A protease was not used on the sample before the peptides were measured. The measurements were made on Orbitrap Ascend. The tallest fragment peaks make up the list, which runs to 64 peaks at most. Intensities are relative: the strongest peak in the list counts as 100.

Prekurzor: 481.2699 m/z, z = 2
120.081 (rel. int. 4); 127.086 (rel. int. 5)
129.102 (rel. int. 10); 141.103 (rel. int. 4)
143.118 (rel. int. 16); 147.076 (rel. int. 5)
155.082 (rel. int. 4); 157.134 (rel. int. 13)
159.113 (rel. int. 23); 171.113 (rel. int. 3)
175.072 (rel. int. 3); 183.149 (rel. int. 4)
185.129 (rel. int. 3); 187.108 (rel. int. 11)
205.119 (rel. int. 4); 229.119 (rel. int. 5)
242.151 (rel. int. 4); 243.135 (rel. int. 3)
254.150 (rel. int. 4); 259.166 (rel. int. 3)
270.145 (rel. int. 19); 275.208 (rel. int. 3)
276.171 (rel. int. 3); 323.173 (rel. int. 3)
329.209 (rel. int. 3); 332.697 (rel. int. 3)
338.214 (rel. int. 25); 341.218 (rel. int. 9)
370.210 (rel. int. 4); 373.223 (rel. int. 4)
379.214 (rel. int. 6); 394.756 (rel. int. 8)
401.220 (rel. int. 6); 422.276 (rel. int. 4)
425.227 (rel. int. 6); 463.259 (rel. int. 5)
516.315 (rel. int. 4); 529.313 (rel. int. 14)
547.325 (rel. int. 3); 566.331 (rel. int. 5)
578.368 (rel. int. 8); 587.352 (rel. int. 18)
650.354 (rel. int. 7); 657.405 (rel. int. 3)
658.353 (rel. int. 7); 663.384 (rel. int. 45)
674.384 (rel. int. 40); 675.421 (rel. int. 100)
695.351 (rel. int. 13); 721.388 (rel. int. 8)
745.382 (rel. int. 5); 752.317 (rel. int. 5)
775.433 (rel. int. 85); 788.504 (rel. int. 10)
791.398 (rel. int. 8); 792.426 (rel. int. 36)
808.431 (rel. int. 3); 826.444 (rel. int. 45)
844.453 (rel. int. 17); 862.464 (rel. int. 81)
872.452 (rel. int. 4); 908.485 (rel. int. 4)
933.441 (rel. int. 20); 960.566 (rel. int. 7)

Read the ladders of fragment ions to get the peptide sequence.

The precursor at m/z 481.2699 with charge 2+ has a neutral mass of 960.525 Da.

The y ladder begins at 19.018 (water plus a proton) and is read from the C-terminus:
y? 516.315: +497.297 = an open gap
y? 587.352: +71.037 = A
y? 674.384: +87.032 = S
y? 775.433: +101.049 = T
y? 862.464: +87.031 = S
From the final y ion to the whole peptide (MH+): 99.07 = V

b series (read from the N-terminus; start 1.007, a proton):
b2 187.108: +186.101 = possibly S + V
b? 844.453: +657.345 = an open gap
From the final b ion to the full peptide (MH+, water subtracted): 99.07 = V

Between the cleavages of b 844.453 and y 516.315, by the precursor mass: 398.23 = an open gap

So far the sequence reads VSTSA{398.23}V, with masses in place of the unread parts.

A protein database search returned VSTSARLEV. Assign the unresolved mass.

RLE weighs 398.228, for the gap of 398.23.
The peptide's calculated mass is 960.524 Da.

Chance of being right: 99%
Peaks accounted for:
- 159.113: a2
- 187.108: b2
- 229.119: y2-H2O
- 243.135: internal LE
- 270.145: b3-H2O
- 379.214: y7-H2O²⁺
- 516.315: y4
- 587.352: y5
- 674.384: y6
- 775.433: y7
- 826.444: b8-H2O
- 844.453: b8
- 862.464: y8
Probably mixed in: SSLPGVFKK, 2+, precursor 481.79. Ions: b2 175.072, y2 275.208, y3 422.276, y5 578.368, y6 675.421, y7 788.504